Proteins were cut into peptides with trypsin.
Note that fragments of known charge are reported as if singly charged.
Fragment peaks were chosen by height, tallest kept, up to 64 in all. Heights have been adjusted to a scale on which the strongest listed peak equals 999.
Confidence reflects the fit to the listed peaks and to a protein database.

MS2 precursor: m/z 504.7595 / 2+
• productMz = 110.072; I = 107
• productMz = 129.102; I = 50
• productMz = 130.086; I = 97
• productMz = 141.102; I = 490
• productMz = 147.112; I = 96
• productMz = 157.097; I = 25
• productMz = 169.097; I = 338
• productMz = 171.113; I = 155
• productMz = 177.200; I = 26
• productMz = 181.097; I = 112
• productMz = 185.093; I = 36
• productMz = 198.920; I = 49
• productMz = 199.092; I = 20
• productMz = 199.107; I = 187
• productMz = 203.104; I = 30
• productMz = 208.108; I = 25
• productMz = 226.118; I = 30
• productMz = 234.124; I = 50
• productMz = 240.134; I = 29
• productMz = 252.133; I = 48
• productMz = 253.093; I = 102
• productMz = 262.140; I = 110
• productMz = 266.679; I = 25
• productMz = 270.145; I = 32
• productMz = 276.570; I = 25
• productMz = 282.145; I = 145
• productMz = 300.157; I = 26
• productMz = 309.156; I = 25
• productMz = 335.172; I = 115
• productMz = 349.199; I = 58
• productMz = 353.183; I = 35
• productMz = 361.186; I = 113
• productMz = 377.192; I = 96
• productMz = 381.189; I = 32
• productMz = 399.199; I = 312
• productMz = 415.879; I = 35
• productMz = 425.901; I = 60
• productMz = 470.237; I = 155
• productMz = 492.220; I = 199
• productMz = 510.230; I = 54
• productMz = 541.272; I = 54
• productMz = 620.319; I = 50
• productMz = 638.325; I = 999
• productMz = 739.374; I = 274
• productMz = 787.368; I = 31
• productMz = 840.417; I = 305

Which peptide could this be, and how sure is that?
APTTPAAHDK
Probability correct: 0.99

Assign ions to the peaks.
m/z 110.072: immonium H
m/z 129.102: y1-H2O
m/z 130.086: y1-NH3
m/z 141.102: a2
m/z 147.112: y1
m/z 169.097: b2
m/z 171.113: int(PT-CO)
m/z 181.097: int(PT-H2O)
m/z 185.093: int(TT-H2O)
m/z 199.107: int(PT)
m/z 203.104: int(TT)
m/z 240.134: int(PAA)
m/z 252.133: b3-H2O
m/z 253.093: int(HD)
m/z 262.140: y2
m/z 270.145: b3
m/z 282.145: int(PTT-H2O)
m/z 300.157: int(PTT)
m/z 353.183: b4-H2O
m/z 361.186: y7-H2O(2+)
m/z 377.192: int(PAAH)
m/z 381.189: y3-H2O
m/z 399.199: y3
m/z 470.237: y4
m/z 492.220: int(PAAHD)
m/z 541.272: y5
m/z 620.319: y6-H2O
m/z 638.325: y6
m/z 739.374: y7
m/z 840.417: y8